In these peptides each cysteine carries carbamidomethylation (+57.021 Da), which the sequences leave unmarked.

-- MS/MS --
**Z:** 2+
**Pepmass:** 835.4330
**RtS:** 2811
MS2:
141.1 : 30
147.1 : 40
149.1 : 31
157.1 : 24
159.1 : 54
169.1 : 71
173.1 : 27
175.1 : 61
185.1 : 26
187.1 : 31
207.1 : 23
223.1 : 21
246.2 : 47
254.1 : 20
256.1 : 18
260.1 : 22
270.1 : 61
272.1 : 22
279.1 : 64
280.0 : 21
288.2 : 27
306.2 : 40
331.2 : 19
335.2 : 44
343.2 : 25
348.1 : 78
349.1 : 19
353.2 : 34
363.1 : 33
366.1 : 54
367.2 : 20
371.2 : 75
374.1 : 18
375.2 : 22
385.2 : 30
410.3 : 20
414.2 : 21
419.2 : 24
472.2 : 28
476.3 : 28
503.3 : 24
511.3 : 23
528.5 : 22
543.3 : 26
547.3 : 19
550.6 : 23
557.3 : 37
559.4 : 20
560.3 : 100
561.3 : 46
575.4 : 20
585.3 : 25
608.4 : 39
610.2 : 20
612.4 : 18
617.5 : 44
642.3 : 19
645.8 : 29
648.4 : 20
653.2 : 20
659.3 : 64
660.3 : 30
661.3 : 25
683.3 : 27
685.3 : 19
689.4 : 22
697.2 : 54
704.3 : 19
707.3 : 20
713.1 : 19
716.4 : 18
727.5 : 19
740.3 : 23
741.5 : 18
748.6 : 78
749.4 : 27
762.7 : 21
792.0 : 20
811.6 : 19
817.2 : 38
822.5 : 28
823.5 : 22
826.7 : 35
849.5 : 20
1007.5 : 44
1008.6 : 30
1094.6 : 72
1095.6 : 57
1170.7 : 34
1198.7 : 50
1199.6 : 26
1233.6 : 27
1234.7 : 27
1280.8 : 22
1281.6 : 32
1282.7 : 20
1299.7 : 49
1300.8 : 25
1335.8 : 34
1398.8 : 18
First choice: SSPVTTMRPQLHGMK
Confidence: 99%
PTMs: none
Formula: C70H120N22O21S2
Theoretical neutral mass: 1668.8440 Da
Error: +4.5 ppm
Share of listed intensity explained: 24%
Bond coverage: 8 of 14
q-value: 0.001
Protein: Acetyl-CoA carboxylase, putative (Tb08.10K10.720, Q57YR7)
Location: 4-18
Organism: Trypanosoma brucei
Measured neutral mass: 1668.851 Da
Specificity: one end was not made by the enzyme
Order taken from the database: T6-M7, R8-Q10, L11-H12, G13-K15
Fragment annotation:
- 147.1: y(1) or a(2)
- 157.1: b(2)-H2O
- 175.1: b(2)
- 254.1: b(3)-H2O
- 260.1: y(2)-H2O
- 272.1: b(3)
- 335.2: y(3)
- 343.2: a(4)
- 353.2: b(4)-H2O
- 371.2: b(4)
- 472.2: y(4) or b(5)
- 585.3: y(5)
- 704.3: b(7)
- 748.6: y(13)++
- 792.0: y(14)++
- 826.7: precursor-H2O++
- 1198.7: y(10)
- 1199.6: y(10) M+1
- 1299.7: y(11)
- 1300.8: y(11) M+1
- 1335.8: b(12)
- 1398.8: y(12)

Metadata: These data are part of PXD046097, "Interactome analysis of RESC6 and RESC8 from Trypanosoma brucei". Sample species: Trypanosoma brucei. Recorded for this sample: strain: procyclic form 29-13; material: mitochondrial extract; extract: streptavidin pulldown of biotinylated proteins; genotype: parental (no TurboID). Digestion protease: trypsin. Spectra from Orbitrap Fusion Lumos, fragmentation method HCD. Fragment tolerance: 0.5 m/z.